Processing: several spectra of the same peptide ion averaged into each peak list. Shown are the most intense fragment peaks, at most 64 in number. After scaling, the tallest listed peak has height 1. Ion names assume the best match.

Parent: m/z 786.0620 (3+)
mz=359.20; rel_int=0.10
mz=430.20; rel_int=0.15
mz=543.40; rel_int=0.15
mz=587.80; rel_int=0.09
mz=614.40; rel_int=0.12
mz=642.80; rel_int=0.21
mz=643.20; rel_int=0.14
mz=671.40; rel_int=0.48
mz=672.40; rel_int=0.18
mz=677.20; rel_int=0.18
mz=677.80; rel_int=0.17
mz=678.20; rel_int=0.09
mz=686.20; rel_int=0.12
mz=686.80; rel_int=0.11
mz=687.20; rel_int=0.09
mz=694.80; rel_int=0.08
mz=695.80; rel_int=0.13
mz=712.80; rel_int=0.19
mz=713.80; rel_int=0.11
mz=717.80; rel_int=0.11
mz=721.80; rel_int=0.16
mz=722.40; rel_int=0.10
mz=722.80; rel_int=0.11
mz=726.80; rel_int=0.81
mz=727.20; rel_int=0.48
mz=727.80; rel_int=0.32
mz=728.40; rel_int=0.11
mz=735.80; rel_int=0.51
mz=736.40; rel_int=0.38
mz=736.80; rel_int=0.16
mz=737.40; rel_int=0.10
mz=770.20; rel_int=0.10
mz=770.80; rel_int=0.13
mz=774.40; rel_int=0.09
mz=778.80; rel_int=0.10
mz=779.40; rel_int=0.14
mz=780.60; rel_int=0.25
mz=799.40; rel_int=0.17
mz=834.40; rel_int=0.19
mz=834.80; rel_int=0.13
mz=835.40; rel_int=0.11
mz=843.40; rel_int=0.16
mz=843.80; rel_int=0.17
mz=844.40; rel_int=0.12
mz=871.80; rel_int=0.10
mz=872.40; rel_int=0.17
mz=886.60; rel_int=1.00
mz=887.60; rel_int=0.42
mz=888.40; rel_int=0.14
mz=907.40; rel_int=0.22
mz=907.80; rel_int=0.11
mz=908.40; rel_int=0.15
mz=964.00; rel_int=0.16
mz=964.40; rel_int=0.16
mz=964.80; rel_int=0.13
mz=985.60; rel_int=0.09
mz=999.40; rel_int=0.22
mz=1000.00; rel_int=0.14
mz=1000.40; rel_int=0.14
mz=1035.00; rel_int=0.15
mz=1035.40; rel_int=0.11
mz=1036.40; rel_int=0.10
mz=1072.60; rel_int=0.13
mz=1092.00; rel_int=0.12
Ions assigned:
mz,ion
359.20,y3
430.20,y4
543.40,y5
614.40,y6
642.80,b11^2
671.40,y7 or b6
726.80,b13-18^2
735.80,b13^2
779.40,b14^2
799.40,y8
843.40,b15^2 or y16^2
886.60,y9
887.60,y9 M+1
907.40,b17^2
964.00,b18^2
985.60,y10
999.40,b19^2
1035.00,b20^2
1072.60,y11
ID: YDLAAHHSELM(+15.99)SVSQGAIAALR - 95%
Modified residues: oxidation on M11 | Calculated mass: 2355.1641 Da | Explained intensity: 45% | Cleavages seen: 9 of 21 | Stretches of unproven order: Y1-M11, Q15-G16, L21-R22

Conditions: The sample was obtained from Danio rerio. Fragment ions were generated by CID. Fragment masses are of low resolution, good to about 0.5 m/z.